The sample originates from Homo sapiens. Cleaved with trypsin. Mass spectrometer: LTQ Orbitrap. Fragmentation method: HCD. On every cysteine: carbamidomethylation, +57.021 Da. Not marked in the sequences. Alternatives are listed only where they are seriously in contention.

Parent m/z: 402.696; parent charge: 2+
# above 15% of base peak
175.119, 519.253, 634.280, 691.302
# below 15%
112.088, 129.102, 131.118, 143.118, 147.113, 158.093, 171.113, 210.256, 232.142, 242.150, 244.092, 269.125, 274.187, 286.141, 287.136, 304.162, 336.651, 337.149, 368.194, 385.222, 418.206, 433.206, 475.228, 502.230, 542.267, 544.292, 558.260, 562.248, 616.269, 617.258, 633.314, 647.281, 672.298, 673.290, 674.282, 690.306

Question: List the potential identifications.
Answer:
  LGDTNER (very high)

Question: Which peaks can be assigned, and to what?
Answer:
112.088	immonium R-NH3
143.118	a2
158.093	y1-NH3
171.113	b2
175.119	y1
244.092	int(NE)
286.141	b3
287.136	y2-NH3
304.162	y2
337.149	y6-H2O 2+
418.206	y3
502.230	y4-NH3
519.253	y4
616.269	y5-H2O
617.258	y5-NH3
634.280	y5
673.290	y6-H2O
691.302	y6

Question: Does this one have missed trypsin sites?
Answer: No, none.

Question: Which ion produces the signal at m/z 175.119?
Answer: The peak at m/z 175.119 comes from y1, that is, the last residue (R), charge 1+.

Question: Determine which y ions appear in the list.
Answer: y1, y2, y3, y4, y5 and y6.

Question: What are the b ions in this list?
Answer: b2 and b3.